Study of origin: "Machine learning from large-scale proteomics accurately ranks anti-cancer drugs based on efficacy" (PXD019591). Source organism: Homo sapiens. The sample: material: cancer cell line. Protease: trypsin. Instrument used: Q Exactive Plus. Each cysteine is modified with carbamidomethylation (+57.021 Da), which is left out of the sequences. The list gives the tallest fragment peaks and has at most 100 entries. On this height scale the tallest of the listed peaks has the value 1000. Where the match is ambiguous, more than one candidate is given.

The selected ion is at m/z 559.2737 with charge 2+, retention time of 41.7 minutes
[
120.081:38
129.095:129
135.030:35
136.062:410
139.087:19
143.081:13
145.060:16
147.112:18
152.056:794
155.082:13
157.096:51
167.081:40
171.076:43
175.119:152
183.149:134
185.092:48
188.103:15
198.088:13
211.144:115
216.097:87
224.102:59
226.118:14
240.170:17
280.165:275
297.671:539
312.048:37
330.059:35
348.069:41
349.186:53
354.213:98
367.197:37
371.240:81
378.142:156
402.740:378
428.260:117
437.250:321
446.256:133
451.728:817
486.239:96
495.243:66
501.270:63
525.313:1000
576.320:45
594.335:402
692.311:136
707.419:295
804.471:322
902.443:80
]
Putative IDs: {"AGSPLS[+79.9663]PGPVR": 0.99}
Formula: C45H77N14O17P | Theoretical neutral mass: 1116.5329 Da | Share of listed intensity explained: 68% | Bond coverage: 7 of 10 | Species: Homo sapiens | Precursor neutral mass: 1116.533 Da | Order taken from the database: A1-G2, P4-L5, P9-V10
Ion assignments: 145.060 -> internal-GS | 155.082 -> internal-PG | 157.096 -> internal-SP-CO | 167.081 -> internal-SP-H2O | 175.119 -> y1 | 183.149 -> internal-PL-CO | 185.092 -> internal-SP | 188.103 -> a3 | 198.088 -> b3-H2O | 211.144 -> internal-PL | 216.097 -> b3 | 297.671 -> y6-H3PO4++ | 354.213 -> y3-NH3 | 371.240 -> y3 | 378.142 -> internal-PLS[+79.9663] | 402.740 -> y8-H3PO4++ | 428.260 -> y4 | 446.256 -> y9-H3PO4++ | 451.728 -> y8++ | 486.239 -> y9-H2O++ | 495.243 -> y9++ | 525.313 -> y5 | 594.335 -> y6-H3PO4 | 692.311 -> y6 | 707.419 -> y7-H3PO4 | 804.471 -> y8-H3PO4 | 902.443 -> y8